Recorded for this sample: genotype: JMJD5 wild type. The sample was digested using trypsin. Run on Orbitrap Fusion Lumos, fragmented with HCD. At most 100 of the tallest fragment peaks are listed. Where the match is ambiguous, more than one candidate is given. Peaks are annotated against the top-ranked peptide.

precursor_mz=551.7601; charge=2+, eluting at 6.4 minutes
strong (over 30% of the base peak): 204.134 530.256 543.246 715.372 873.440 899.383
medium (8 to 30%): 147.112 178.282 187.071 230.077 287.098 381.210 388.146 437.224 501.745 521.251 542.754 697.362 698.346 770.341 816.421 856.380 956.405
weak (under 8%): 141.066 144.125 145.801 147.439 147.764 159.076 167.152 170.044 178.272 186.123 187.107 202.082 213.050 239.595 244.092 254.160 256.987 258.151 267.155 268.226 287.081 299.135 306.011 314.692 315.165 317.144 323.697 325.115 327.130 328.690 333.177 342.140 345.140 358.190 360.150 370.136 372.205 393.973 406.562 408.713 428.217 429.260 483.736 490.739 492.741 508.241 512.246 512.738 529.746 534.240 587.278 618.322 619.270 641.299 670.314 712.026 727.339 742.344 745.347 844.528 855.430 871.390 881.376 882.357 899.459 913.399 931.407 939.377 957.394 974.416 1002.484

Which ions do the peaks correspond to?
147.112 -> y1, 204.134 -> y2, 333.177 -> y3, 618.322 -> y5, 715.372 -> y6, 358.190 -> y6++, 816.421 -> y7, 408.713 -> y7++, 873.440 -> y8, 437.224 -> y8++, 1002.484 -> y9, 501.745 -> y9++, 230.077 -> b2, 287.098 -> b3, 388.146 -> b4, 641.299 -> b6, 770.341 -> b7, 899.383 -> b8, 956.405 -> b9, 186.123 -> y2-H2O, 187.107 -> y2-NH3, 315.165 -> y3-H2O, 697.362 -> y6-H2O, 698.346 -> y6-NH3, 855.430 -> y8-H2O, 428.217 -> y8-H2O++, 492.741 -> y9-H2O++, 370.136 -> b4-H2O, 881.376 -> b8-H2O, 882.357 -> b8-NH3, 939.377 -> b9-NH3, 202.082 -> a2, 360.150 -> a4, 742.344 -> a7, 871.390 -> a8, 542.754 -> prec-H2O++, 543.246 -> prec-NH3++, 141.066 -> int GT-H2O, 159.076 -> int GT, 187.071 -> int EG, 254.160 -> int PR, 512.246 -> int PREE

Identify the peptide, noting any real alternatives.
[+43.0058]-GEGTPREEGK (confidence 90%)

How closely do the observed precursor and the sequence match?
Compared with the calculated m/z (551.7598), the error amounts to +0.5 ppm.

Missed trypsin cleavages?
1, on the C-terminal side of R6.

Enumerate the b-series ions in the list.
b2, b3, b4, b6, b7, b8 and b9.